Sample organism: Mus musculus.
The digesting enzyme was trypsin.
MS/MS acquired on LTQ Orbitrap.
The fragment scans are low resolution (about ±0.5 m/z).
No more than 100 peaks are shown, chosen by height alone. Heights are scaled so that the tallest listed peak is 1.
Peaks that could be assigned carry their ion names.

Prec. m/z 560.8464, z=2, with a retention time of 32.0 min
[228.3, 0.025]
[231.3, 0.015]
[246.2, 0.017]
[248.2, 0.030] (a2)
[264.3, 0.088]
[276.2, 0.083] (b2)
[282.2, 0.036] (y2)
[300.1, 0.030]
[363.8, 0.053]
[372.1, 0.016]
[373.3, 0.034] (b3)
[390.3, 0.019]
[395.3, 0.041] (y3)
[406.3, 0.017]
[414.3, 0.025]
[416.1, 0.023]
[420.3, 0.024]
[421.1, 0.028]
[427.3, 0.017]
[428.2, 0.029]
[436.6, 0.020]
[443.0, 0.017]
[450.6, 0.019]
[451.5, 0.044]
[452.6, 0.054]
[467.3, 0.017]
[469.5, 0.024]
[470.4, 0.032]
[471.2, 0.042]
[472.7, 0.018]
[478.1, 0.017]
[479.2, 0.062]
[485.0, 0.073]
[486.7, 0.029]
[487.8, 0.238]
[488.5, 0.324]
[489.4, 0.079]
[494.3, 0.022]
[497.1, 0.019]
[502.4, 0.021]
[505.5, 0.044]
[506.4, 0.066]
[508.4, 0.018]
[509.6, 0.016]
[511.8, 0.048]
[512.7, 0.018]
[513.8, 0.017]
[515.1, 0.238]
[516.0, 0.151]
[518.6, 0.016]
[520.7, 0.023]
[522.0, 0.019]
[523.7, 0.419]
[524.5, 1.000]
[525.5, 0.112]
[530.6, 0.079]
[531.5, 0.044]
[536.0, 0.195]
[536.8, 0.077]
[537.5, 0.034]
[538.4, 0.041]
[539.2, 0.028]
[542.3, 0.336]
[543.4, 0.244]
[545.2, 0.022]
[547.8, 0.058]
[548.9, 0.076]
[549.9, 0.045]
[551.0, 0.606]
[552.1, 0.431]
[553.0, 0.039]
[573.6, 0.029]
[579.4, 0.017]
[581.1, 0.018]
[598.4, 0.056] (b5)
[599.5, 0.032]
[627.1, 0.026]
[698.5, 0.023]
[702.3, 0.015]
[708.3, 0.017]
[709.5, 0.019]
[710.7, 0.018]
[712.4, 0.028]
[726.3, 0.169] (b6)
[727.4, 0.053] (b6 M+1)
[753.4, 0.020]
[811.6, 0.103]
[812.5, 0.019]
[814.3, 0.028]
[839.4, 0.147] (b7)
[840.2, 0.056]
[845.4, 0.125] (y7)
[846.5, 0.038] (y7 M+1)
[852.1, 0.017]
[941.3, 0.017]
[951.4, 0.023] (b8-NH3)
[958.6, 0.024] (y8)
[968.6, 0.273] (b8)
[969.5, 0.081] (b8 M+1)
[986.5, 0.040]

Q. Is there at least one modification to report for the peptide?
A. Affirmative: a heavy SILAC label on R1 and a heavy SILAC label on K9.

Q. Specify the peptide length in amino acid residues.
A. 9 residues in total.

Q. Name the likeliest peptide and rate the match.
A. R[Label:13C(6)]LPPQQIEK[Label:13C(6)]
Posterior probability: 99%

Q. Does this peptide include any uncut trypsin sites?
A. No.

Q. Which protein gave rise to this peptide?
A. F-actin-capping protein subunit beta (Capzb, P47757), residues 15 to 23; it is shared, with other genes numbering 1.